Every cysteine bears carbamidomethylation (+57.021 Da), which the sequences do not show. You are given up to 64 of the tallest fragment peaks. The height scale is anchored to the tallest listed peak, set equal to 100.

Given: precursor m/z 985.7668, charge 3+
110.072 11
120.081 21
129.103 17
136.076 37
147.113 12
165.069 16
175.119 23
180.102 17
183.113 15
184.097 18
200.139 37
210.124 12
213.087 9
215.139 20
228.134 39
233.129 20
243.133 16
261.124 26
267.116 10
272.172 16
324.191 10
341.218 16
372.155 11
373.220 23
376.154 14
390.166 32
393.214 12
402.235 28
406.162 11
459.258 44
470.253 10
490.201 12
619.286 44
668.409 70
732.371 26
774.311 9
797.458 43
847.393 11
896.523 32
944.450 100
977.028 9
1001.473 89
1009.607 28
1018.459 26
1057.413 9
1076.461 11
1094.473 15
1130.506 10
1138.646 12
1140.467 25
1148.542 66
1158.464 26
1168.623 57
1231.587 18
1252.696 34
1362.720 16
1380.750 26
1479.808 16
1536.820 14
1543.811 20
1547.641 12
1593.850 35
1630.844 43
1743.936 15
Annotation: Imm-H = 110.072 | Imm-F = 120.081 | y1-H2O = 129.103 | Imm-Y = 136.076 | y1 = 147.113 | a2 = 215.139 | b2 = 243.133 | internal PYE-H2O = 372.155 | internal PYE = 390.166 | y4 = 402.235 | y5 = 459.258 | y6 = 619.286 | y7 = 732.371 | b13++ = 774.311 | y8 = 847.393 | y9 = 944.450 | y10 = 1001.473 | b9 = 1057.413 | b10-CH4SO = 1094.473 | b10-H2O = 1140.467 | y11 = 1148.542 | b10 = 1158.464 | b13 = 1547.641
Ranked matches:
* LEQTDM(ox)HGETPYEIM(ox)FGPDICGPGTK 99%
Elemental formula: C126H191N31O45S3; Calculated monoisotopic mass: 2954.2772 Da; Error: +0.4 ppm; Share of listed intensity explained: 43%; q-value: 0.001; Source protein: Calreticulin (LOC118281274, A0A2H1WNA6); Order taken from the database: L1-E2, Q3-E9, P11-E13, I14-M15, P23-T25

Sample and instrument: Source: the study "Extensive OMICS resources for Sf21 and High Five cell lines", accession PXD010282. The study covers Spodoptera frugiperda and Trichoplusia ni. The protein sample was treated with trypsin for digestion. Charge deconvolution was applied to those fragments whose charge was readable.